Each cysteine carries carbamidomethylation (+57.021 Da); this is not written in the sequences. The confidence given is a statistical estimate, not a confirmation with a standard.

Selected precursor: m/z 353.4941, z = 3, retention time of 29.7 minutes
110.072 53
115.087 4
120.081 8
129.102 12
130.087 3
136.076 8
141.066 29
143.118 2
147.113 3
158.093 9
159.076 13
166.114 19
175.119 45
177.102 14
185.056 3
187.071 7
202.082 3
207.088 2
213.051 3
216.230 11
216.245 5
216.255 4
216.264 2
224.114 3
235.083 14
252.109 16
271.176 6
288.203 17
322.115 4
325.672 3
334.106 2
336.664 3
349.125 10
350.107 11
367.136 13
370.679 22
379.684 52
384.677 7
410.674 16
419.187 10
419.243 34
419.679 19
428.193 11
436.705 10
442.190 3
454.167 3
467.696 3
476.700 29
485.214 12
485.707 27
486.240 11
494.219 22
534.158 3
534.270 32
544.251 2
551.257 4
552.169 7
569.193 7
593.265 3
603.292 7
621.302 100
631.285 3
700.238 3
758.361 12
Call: ADNHSDMIR (confidence 99%)
PTMs: none | Formula: C41H67N15O16S | Theoretical neutral mass: 1057.4611 Da | Matched intensity: 63% | Protein match: FAD-dependent pyridine nucleotide-disulphide oxidoreductase (NAMH_0806, B9L9A1) | Protein positions: 39-47 | Measured neutral mass: 1057.460 Da
Peaks accounted for: {"110.07": "immonium H", "158.09": "y1-NH3", "159.08": "a2", "175.12": "y1", "187.07": "b2", "224.11": "internal-NH-CO", "252.11": "internal-NH", "271.18": "y2-NH3", "288.20": "y2", "334.11": "internal-SDM", "367.14": "internal-DNH", "370.68": "y6-H2O^2+", "379.68": "y6^2+", "419.24": "y3", "428.19": "y7-NH3^2+", "436.71": "y7^2+", "454.17": "internal-DNHS", "485.21": "y8-H2O^2+", "485.71": "y8-NH3^2+", "494.22": "y8^2+", "534.27": "y4", "603.29": "y5-H2O", "621.30": "y5", "758.36": "y6"}

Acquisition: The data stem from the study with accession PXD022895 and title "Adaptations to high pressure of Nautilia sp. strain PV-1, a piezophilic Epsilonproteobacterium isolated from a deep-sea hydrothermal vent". The sample comes from Nautilia sp. PV-1. Recorded for this sample: strain: PV-1; material: cells; genome: NZ_CP026530. Enzymatic digestion was performed using trypsin. Note that the instrument was Q Exactive HF.